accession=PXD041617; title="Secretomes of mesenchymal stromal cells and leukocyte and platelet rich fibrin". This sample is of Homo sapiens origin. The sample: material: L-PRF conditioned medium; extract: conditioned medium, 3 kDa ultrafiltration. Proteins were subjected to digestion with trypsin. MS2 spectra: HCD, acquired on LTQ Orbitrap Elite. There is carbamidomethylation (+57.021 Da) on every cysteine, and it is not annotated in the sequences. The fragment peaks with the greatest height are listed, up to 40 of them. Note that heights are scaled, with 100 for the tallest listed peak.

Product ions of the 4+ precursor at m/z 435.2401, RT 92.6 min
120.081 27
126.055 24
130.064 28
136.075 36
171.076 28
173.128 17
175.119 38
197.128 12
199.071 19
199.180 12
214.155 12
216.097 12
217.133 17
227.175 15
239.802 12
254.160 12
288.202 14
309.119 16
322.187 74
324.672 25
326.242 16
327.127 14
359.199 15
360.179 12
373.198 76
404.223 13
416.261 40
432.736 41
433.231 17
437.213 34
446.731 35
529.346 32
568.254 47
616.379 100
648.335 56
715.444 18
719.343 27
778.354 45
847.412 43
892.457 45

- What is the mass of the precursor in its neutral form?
  The calculation (m/z − 1.00728) × 4 returns 1736.931 Da.

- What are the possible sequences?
  RPHAWPFMVSLQLR
Confidence in the match: confident, 99%
Other contenders: n/a

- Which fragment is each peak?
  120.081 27 imm F
126.055 24 ?
130.064 28 ?
136.075 36 ?
171.076 28 ?
173.128 17 ?
175.119 38 y1
197.128 12 ?
199.071 19 ?
199.180 12 ?
214.155 12 ?
216.097 12 ?
217.133 17 ?
227.175 15 ?
239.802 12 ?
254.160 12 b2
288.202 14 y2
309.119 16 ?
322.187 74 ?
324.672 25 b5 2+
326.242 16 ?
327.127 14 ?
359.199 15 ?
360.179 12 ?
373.198 76 b6 2+
404.223 13 ?
416.261 40 y3
432.736 41 ?
433.231 17 ?
437.213 34 ?
446.731 35 b7 2+
529.346 32 y4
568.254 47 ?
616.379 100 y5
648.335 56 b5
715.444 18 y6
719.343 27 ?
778.354 45 ?
847.412 43 ?
892.457 45 b7

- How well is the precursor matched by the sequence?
  Taking 435.2397 as the calculated m/z, the error equals +0.9 ppm.